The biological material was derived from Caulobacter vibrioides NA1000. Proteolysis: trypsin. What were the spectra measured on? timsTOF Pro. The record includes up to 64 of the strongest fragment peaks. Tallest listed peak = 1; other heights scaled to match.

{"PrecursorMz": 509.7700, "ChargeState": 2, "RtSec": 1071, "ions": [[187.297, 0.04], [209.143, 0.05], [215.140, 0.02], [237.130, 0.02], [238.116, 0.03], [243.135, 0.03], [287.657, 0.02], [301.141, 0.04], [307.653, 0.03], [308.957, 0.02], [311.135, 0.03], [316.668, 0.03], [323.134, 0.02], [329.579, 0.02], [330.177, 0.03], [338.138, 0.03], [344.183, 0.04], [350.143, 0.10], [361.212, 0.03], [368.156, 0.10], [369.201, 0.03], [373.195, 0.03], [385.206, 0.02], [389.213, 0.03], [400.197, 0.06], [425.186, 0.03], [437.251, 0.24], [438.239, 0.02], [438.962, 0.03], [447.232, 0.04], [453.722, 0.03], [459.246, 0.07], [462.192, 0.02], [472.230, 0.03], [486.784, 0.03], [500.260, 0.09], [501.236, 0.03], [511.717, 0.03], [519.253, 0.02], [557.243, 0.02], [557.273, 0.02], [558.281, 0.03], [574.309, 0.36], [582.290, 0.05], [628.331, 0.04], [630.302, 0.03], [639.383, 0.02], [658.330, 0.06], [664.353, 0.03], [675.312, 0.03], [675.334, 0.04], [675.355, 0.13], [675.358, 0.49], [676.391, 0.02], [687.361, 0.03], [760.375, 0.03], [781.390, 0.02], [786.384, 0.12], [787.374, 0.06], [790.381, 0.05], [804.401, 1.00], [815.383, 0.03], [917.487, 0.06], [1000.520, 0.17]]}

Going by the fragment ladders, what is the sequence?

Precursor: m/z 509.7700; charge: 2+; neutral mass: 1017.525 Da.

y-ion series, C-terminus onward, starting at 19.018 (water plus a proton):
y ion 437.251: +418.233 = residues not identified by this step
y ion 574.309: +137.058 = H
y ion 675.358: +101.049 = T
y ion 804.401: +129.043 = E
y ion 917.487: +113.086 = L/I
What is left from the last y ion to MH+: 101.05 = T

With a proton (1.007) as the starting point, the b ladder from the N-terminus reads:
b2 215.140: +214.133 = a gap that fits L/I + T (order open)
b3 344.183: +129.043 = E
b5 582.290: +238.107 = a gap that fits H + T (order open)
Step from the final b ion to the whole peptide (MH+ - H2O): 418.23 = residues not identified by this step

Combined: TLETH<gap 418.233>. These steps give only the mass of each gap. Leu and Ile weigh the same, so both are written L.

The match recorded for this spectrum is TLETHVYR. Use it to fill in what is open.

VYR accounts for the 418.233 gap (calc. 418.233).
Whole peptide: calculated 1017.524 Da, measured 1017.525.

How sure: 99%
Peak labels:
437.25	y3+
574.31	y4+
287.66	y4++
675.36	y5+
804.40	y6+
917.49	y7+
459.25	y7++
215.14	b2+
344.18	b3+
582.29	b5+
658.33	y5-NH3+
786.38	y6-H2O+
787.37	y6-NH3+
243.14	int LE
368.16	int ETH
400.20	int HVY